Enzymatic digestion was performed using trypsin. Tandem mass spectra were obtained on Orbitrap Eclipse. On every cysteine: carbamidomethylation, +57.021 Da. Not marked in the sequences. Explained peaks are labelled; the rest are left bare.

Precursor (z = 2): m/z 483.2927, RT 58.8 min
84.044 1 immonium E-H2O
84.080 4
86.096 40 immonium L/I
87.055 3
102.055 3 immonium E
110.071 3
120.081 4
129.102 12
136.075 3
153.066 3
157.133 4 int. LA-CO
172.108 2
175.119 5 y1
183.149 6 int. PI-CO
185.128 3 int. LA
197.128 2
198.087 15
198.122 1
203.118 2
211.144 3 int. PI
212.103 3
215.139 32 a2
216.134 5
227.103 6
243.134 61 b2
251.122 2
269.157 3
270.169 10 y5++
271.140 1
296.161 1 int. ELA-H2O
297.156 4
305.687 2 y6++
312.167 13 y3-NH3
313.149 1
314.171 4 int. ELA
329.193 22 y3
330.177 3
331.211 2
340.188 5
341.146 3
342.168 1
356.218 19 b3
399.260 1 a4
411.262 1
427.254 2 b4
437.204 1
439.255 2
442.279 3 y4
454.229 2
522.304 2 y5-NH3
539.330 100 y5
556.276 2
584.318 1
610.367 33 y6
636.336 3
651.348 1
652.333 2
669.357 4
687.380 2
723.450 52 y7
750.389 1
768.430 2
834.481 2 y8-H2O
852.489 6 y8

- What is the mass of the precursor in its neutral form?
  A neutral mass of 964.571 Da follows from (m/z − 1.00728) × 2.

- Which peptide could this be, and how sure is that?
  LELAPIPGR [0.99]

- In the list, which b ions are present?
  b2, b3 and b4.

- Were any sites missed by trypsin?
  There are none.